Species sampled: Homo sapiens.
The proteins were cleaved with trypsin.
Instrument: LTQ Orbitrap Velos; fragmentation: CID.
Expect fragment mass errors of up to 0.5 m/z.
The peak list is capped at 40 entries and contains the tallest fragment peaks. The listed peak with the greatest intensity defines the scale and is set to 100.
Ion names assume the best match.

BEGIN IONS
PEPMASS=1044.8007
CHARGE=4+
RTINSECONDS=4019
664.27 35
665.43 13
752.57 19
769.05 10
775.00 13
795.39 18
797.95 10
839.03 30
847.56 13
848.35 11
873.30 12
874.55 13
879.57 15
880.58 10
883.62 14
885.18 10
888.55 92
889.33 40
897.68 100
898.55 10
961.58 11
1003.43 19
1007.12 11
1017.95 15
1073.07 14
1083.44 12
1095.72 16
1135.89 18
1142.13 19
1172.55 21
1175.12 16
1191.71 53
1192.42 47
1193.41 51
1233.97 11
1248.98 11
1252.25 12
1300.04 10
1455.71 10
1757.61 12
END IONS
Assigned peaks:
* 897.68 = b16++
* 1191.71 = y24++
* 664.27 = y6
* 874.55 = y8
* 665.43 = y6 13C
* 961.58 = y9
* 1300.04 = b25++
Candidate peptides:
  EVEQPRPQDSNLSLTVPAPTVAATPQLVTSSSPLPPPEPK selected as M+1 [uncertain, 50%]
Observed mass: 4175.174 Da (M+1 peak)